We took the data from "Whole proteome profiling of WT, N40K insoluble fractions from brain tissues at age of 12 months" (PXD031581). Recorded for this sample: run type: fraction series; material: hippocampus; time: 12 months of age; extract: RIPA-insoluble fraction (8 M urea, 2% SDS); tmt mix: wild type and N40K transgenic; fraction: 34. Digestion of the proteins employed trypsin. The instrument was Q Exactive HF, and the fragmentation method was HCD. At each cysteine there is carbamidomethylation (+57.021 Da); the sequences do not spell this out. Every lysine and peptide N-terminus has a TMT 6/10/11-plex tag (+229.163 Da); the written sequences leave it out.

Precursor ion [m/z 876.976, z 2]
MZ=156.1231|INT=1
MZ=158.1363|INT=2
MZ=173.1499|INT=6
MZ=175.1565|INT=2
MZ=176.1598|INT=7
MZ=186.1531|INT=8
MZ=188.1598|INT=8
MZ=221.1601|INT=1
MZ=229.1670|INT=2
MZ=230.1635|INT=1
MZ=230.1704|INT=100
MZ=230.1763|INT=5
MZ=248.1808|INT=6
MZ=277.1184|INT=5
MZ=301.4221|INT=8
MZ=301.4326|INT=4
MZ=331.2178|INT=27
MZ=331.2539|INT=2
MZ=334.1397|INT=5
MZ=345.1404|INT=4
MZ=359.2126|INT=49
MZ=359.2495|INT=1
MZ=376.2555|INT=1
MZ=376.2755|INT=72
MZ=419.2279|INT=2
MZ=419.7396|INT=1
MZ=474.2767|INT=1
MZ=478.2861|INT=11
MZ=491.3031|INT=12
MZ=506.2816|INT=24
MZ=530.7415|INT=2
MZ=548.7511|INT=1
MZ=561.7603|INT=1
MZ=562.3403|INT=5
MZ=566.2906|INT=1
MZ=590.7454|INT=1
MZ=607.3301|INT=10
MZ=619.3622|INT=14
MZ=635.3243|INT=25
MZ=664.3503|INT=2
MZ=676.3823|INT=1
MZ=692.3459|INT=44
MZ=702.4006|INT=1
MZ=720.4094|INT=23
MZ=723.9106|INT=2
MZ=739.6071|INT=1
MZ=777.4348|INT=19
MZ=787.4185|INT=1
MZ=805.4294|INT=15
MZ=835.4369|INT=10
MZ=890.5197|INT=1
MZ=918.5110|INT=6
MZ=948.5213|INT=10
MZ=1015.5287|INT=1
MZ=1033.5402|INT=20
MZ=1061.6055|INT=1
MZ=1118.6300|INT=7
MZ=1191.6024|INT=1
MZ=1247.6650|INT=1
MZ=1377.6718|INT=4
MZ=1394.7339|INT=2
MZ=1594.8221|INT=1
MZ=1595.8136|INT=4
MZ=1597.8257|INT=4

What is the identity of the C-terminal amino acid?
Residue: lysine (K).

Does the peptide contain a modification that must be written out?
No modification to report.

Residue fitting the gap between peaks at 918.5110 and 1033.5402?
gap=115.0292; residue=aspartate (D); residue mass=115.0269

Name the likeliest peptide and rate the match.
EFEGILDTGADK (0.99)

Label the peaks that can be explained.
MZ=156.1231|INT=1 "unassigned"
MZ=158.1363|INT=2 "unassigned"
MZ=173.1499|INT=6 "unassigned"
MZ=175.1565|INT=2 "unassigned"
MZ=176.1598|INT=7 "unassigned"
MZ=186.1531|INT=8 "unassigned"
MZ=188.1598|INT=8 "unassigned"
MZ=221.1601|INT=1 "unassigned"
MZ=229.1670|INT=2 "unassigned"
MZ=230.1635|INT=1 "unassigned"
MZ=230.1704|INT=100 "intact tag"
MZ=230.1763|INT=5 "unassigned"
MZ=248.1808|INT=6 "unassigned"
MZ=277.1184|INT=5 "internal FE"
MZ=301.4221|INT=8 "unassigned"
MZ=301.4326|INT=4 "unassigned"
MZ=331.2178|INT=27 "a1"
MZ=331.2539|INT=2 "unassigned"
MZ=334.1397|INT=5 "internal FEG"
MZ=345.1404|INT=4 "internal DTGA"
MZ=359.2126|INT=49 "b1"
MZ=359.2495|INT=1 "y1-NH3"
MZ=376.2555|INT=1 "unassigned"
MZ=376.2755|INT=72 "y1"
MZ=419.2279|INT=2 "unassigned"
MZ=419.7396|INT=1 "unassigned"
MZ=474.2767|INT=1 "y2-NH3"
MZ=478.2861|INT=11 "a2"
MZ=491.3031|INT=12 "y2"
MZ=506.2816|INT=24 "b2"
MZ=530.7415|INT=2 "unassigned"
MZ=548.7511|INT=1 "unassigned"
MZ=561.7603|INT=1 "unassigned"
MZ=562.3403|INT=5 "y3"
MZ=566.2906|INT=1 "unassigned"
MZ=590.7454|INT=1 "unassigned"
MZ=607.3301|INT=10 "a3"
MZ=619.3622|INT=14 "y4"
MZ=635.3243|INT=25 "b3"
MZ=664.3503|INT=2 "a4"
MZ=676.3823|INT=1 "unassigned"
MZ=692.3459|INT=44 "b4"
MZ=702.4006|INT=1 "y5-H2O"
MZ=720.4094|INT=23 "y5"
MZ=723.9106|INT=2 "unassigned"
MZ=739.6071|INT=1 "unassigned"
MZ=777.4348|INT=19 "a5"
MZ=787.4185|INT=1 "b5-H2O"
MZ=805.4294|INT=15 "b5"
MZ=835.4369|INT=10 "y6"
MZ=890.5197|INT=1 "a6"
MZ=918.5110|INT=6 "b6"
MZ=948.5213|INT=10 "y7"
MZ=1015.5287|INT=1 "b7-H2O"
MZ=1033.5402|INT=20 "b7"
MZ=1061.6055|INT=1 "y8"
MZ=1118.6300|INT=7 "y9"
MZ=1191.6024|INT=1 "b9"
MZ=1247.6650|INT=1 "y10"
MZ=1377.6718|INT=4 "b11"
MZ=1394.7339|INT=2 "y11"
MZ=1594.8221|INT=1 "unassigned"
MZ=1595.8136|INT=4 "unassigned"
MZ=1597.8257|INT=4 "unassigned"